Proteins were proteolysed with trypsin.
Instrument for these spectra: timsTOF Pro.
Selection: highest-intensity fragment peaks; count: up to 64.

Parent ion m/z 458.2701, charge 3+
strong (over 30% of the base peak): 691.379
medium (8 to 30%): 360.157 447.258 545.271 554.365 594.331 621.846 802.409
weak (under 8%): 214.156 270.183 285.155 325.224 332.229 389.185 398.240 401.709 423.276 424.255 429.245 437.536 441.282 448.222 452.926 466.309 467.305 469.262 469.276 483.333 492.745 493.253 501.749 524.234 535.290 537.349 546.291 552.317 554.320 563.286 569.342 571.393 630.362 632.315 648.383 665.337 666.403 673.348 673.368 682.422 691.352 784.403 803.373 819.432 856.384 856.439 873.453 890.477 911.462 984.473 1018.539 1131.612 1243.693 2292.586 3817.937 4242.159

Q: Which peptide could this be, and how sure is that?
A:
1. IKLQAQPFDGKK, probability 99%

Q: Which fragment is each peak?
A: 691.379 y6 | 594.331 y5 | 545.271 int PFDGK | 447.258 y4 | 554.365 b5 | 802.409 y7-17 | 360.157 int PFD | 621.846 y11-17^2 | 890.477 y8 | 630.362 y11^2 | 682.422 b6 | 673.368 y6-18 | 332.229 y3 | 483.333 b4 | 819.432 y7 | 441.282 int KLQA | 401.709 y7-17^2 | 466.309 b4-17 | 873.453 y8-17 | 1018.539 y9 | 1131.612 y10 | 429.245 y4-18 | 537.349 b5-17 | 448.222 int FDGK

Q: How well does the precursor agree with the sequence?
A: The error is +0.8 ppm relative to the theoretical m/z of 458.2698.

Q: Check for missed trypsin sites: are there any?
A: The peptide has 2, after K2 and K11.

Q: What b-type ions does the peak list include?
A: b4, b5 and b6.

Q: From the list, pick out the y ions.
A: y3, y4, y5, y6, y7, y8, y9, y10 and y11.